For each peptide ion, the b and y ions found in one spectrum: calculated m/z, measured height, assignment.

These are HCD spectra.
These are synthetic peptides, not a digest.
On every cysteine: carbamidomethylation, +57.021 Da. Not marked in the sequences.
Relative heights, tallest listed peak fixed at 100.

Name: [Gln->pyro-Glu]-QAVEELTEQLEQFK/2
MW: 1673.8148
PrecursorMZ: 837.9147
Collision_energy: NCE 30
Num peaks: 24
147.113 17 y1
183.076 1 b2
282.145 47 b3
294.181 32 y2
411.187 43 b4
422.240 27 y3
540.230 65 b5
551.282 40 y4
568.303 2 y9++
632.825 1 y10++
653.314 22 b6
664.366 28 y5
697.346 2 y11++
754.362 19 b7
792.425 31 y6
883.404 2 b8
921.468 44 y7
1011.463 2 b9
1022.515 100 y8
1124.547 10 b10
1135.599 50 y9
1264.642 21 y10
1393.685 6 y11
1528.717 1 b13

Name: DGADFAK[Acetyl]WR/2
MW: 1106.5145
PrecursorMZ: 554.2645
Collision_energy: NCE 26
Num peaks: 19
173.056 27 b2
175.119 14 y1
244.093 23 b3
359.120 35 b4
361.198 40 y2
375.208 11 y5++
432.722 4 y6++
468.240 5 y7++
496.751 1 y8++
506.188 16 b5
531.304 58 y3
577.225 8 b6
602.341 100 y4
747.331 6 b7
749.409 76 y5
864.436 75 y6
933.410 3 b8
935.473 13 y7
992.495 8 y8

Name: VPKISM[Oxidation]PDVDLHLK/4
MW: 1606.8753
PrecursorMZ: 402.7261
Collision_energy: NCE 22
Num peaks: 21
147.113 2 y1
255.674 10 y4++
260.197 3 y2
312.843 4 y8+++
336.691 2 b6++
362.721 4 y6++
397.256 3 y3
442.731 5 b8++
468.761 29 y8++
471.259 5 y12+++
503.610 100 y13+++
510.340 5 y4
549.779 4 b10++
585.795 2 y10++
625.367 12 y5
642.337 4 y11++
672.375 2 b6
706.384 3 y12++
724.435 9 y6
839.462 3 y7
936.515 10 y8

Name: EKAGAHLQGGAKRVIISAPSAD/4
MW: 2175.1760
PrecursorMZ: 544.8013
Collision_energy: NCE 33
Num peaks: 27
134.045 100 y1
205.082 64 y2
258.145 6 b2
292.114 7 y3
297.653 2 b6++
329.182 10 b3
386.203 3 b4
389.167 37 y4
418.225 5 b8++
446.735 2 b9++
457.241 7 b5
506.295 6 b15+++
543.990 9 b16+++
573.000 13 b17+++
594.299 6 b6
596.680 73 b18+++
629.030 18 b19+++
640.353 5 y20+++
658.041 18 b20+++
702.397 5 b14++
707.383 3 b7
758.939 9 b15++
815.481 9 b16++
858.997 15 b17++
894.516 66 b18++
924.508 5 y19++
986.558 6 b20++

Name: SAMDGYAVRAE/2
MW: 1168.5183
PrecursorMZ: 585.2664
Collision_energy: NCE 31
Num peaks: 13
148.060 2 y1
159.076 20 b2
219.098 2 y2
290.117 6 b3
375.199 12 y3
440.712 2 y8++
474.267 15 y4
506.232 32 y9++
545.304 32 y5
708.367 19 y6
765.389 22 y7
880.416 100 y8
1011.456 21 y9

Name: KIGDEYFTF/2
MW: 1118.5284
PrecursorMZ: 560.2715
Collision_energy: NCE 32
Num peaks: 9
166.086 100 y1
242.186 2 b2
267.134 44 y2
414.235 4 b4
477.732 3 b8++
543.277 9 b5
706.341 34 b6
853.409 39 b7
954.457 24 b8

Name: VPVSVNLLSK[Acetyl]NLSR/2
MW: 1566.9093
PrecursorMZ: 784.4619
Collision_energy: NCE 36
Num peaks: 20
175.119 10 y1
197.128 71 b2
262.151 7 y2
296.197 9 b3
375.235 4 y3
383.229 20 b4
482.297 2 b5
489.278 10 y4
596.340 4 b6
659.383 12 y5
709.424 2 b7
734.928 1 y13++
746.416 49 y6
859.500 59 y7
972.584 33 y8
1086.627 96 y9
1185.695 29 y10
1272.727 100 y11
1371.795 34 y12
1468.848 7 y13

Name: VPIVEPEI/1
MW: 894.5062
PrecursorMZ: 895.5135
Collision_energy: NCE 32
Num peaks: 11
197.128 52 b2
261.145 8 y2
310.213 100 b3
358.197 77 y3
409.281 44 b4
487.240 5 y4
538.324 52 b5
586.308 1 y5
635.376 2 b6
764.419 2 b7
796.445 4 y7